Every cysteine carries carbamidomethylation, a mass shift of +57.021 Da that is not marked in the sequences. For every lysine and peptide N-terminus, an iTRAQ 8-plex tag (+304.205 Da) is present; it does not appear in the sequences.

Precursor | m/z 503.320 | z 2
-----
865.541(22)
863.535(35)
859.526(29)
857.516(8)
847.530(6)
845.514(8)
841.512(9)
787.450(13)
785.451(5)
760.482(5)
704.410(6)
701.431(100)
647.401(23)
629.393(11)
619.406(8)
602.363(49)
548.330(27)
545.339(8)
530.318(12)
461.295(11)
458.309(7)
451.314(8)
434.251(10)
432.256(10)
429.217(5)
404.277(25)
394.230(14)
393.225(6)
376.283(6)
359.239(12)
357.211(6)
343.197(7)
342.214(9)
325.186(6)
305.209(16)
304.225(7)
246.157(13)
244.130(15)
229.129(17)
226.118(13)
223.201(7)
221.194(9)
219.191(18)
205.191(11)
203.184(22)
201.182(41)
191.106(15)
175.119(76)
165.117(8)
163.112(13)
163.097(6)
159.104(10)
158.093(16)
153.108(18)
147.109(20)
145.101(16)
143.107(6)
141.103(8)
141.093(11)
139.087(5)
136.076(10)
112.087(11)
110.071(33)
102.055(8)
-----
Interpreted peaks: 112.087 imm(R-NH3), 158.093 y1-NH3, 175.119 y1, 226.118 int(GSV-H2O), 229.129 y2-NH3, 244.130 int(GSV), 246.157 y2, 305.209 intact tag, 342.214 y3-NH3, 357.211 int(GSVI), 359.239 y3, 376.283 a1, 404.277 b1, 458.309 y4, 461.295 b2, 530.318 b3-H2O, 545.339 y5, 548.330 b3, 602.363 y6, 619.406 a4, 629.393 b4-H2O, 647.401 b4, 760.482 b5
Candidate sequences:
1. VGSVIAR: 99%
Calculated mass: 1004.6285 Da
Bond coverage: 6 of 6
Order not fixed by the main ion series: none

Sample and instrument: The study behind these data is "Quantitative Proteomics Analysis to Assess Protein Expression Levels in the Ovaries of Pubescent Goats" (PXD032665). Biological source: Capra hircus. Conditions of this sample: strain: Anhui white goat; material: ovary; itraq mix: prepubertal and pubertal ovaries. The peptides come from proteins digested with trypsin. Data were collected on Q Exactive HF.